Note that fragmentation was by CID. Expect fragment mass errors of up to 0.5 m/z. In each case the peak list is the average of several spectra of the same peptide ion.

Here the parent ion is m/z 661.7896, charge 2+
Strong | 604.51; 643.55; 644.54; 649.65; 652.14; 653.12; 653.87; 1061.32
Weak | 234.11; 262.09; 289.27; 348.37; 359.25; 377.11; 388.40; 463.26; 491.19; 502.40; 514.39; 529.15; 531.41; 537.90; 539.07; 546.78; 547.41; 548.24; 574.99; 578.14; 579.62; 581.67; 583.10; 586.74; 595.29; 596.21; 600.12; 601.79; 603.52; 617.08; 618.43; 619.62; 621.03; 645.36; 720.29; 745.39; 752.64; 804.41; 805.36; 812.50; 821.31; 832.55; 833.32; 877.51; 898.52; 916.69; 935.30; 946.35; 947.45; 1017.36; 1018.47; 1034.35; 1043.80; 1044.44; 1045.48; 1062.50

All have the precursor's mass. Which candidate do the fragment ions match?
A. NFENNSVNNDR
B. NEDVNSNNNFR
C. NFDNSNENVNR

Chosen: C (NFDNSNENVNR).

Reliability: 99%
Matched peaks:
m/z 289.27: y2+
m/z 388.40: y3+
m/z 502.40: y4+
m/z 745.39: y6+
m/z 832.55: y7+
m/z 946.35: y8+
m/z 1061.32: y9+
m/z 262.09: b2+
m/z 377.11: b3+
m/z 491.19: b4+
m/z 578.14: b5+
m/z 821.31: b7+
m/z 935.30: b8+
m/z 1034.35: b9+
m/z 1044.44: y9-NH3+
m/z 359.25: b3-H2O+
m/z 804.41: b7-NH3+
m/z 1017.36: b9-NH3+
m/z 234.11: a2+
m/z 463.26: a4+
m/z 653.12: p-H2O++
m/z 947.45: y8+ isotope
m/z 1018.47: b9-NH3+ isotope
m/z 1045.48: y9-NH3+ isotope
m/z 1062.50: y9+ isotope